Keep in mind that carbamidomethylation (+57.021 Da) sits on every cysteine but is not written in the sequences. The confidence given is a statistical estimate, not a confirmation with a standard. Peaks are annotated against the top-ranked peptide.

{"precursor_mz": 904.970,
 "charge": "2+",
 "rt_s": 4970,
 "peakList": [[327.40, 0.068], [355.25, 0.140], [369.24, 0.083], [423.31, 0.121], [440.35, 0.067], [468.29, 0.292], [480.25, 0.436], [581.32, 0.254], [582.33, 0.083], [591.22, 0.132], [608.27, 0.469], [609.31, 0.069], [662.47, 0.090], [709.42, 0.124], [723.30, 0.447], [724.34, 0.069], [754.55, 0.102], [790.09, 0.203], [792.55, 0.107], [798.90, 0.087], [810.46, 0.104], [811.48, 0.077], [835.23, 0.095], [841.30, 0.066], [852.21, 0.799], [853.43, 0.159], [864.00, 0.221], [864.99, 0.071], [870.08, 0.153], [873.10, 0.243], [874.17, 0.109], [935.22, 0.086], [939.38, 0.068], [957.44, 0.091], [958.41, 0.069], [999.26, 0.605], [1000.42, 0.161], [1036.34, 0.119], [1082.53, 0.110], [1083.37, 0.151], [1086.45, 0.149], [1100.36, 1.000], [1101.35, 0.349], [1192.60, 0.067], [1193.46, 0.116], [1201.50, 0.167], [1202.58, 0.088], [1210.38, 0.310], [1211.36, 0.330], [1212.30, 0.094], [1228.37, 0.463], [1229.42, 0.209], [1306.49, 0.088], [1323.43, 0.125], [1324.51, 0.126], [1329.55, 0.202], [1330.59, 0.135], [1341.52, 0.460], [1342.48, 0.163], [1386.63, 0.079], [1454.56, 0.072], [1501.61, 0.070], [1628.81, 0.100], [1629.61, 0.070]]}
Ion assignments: 355.25 = b4, 423.31 = y3, 440.35 = a5, 468.29 = b5, 480.25 = y4, 581.32 = b6, 582.33 = b6 iso1, 591.22 = y5-NH3, 608.27 = y5, 609.31 = y5 iso1, 709.42 = b7, 723.30 = y6, 724.34 = y6 iso1, 798.90 = y14++, 810.46 = b8, 835.23 = y7-NH3, 852.21 = y7, 939.38 = b9-H2O, 957.44 = b9, 958.41 = b9 iso1, 999.26 = y8, 1000.42 = y8 iso1, 1083.37 = y9-NH3, 1086.45 = b10, 1100.36 = y9, 1101.35 = y9 iso1, 1201.50 = b11, 1202.58 = b11 iso1, 1211.36 = y10-NH3, 1212.30 = y10-NH3 iso1, 1228.37 = y10, 1229.42 = y10 iso1, 1323.43 = y11-H2O, 1324.51 = y11-NH3, 1329.55 = b12, 1330.59 = b12 iso1, 1341.52 = y11, 1342.48 = y11 iso1, 1386.63 = b13, 1454.56 = y12, 1628.81 = b15, 1629.61 = b15 iso1
Best hit: VIAALLQTM(ox)EDQGNQR(+6)
Chance of being right: 0.99
Molecular formula: C68[13C]6H127N23O27S | Matched intensity: 77% | Backbone bonds with an ion: 12 of 15 | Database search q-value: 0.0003 | Protein: Importin-5 (IPO5, O00410) | Protein's organism: Homo sapiens | Order not fixed by the main ion series: V1-I2, N14-Q15

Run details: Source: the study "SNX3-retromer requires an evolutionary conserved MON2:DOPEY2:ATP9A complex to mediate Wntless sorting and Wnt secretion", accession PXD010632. Sample species: Homo sapiens. Experimental condition: strain: RPE-1; material: cell lysate; extract: GFP nanotrap immunoprecipitation; silac channels: GFP (light), GFP-SNX3 (medium), GFP-SNX12 (heavy). The proteins were cleaved with trypsin. Fragment spectra were generated by CID and measured on LTQ Orbitrap Velos. Low-resolution MS/MS; allow 0.5 m/z on fragment masses.